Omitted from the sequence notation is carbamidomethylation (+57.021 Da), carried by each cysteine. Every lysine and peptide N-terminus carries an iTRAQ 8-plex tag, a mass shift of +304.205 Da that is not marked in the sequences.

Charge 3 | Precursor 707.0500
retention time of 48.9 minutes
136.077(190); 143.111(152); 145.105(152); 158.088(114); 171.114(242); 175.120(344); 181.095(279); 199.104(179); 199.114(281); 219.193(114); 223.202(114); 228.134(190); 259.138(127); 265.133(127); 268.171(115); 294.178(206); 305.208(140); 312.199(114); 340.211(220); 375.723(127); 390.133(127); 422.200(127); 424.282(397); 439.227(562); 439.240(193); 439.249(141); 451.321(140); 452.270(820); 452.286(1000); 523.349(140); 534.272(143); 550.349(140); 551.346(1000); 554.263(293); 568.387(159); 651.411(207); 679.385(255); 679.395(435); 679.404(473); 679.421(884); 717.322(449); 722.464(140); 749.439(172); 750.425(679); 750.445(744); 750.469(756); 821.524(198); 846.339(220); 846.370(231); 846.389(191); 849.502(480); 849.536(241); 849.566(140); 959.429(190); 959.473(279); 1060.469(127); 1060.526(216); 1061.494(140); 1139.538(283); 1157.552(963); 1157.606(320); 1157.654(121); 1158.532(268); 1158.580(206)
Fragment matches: {"b1": 452.286, "b2": 551.346, "y9": 1157.552, "b4": 750.445, "y3": 439.227, "b5": 849.502, "b3": 679.404, "y5": 717.322, "a1": 424.282, "y1": 175.120, "y4": 554.263, "y9-H2O": 1139.538, "int. AV": 171.114, "y6": 846.370, "a3": 651.411, "a5": 821.524, "Y immonium": 136.077, "int. VQ": 228.134, "y7": 959.429, "a2": 523.349, "y2-NH3": 259.138, "y3-NH3": 422.200}
Top candidate: FVQAVIPTIEYDYTR
Est. probability: 0.99
Modifications: only the fixed ones
Molecular formula: C92[13C]7H151N22[15N]O28
Precursor error: -1.1 ppm
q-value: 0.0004
Protein match: Ubiquitin-like-conjugating enzyme ATG3 (ATG3, A0ABI7X8A8)
Residues: 315-329

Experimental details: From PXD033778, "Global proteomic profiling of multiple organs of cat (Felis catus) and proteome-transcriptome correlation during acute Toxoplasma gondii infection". Taxonomy: Felis catus. Recorded for this sample: time: 7 days post-infection. Protein digestion was performed with trypsin. The experiment used TripleTOF 5600 as its mass spectrometer.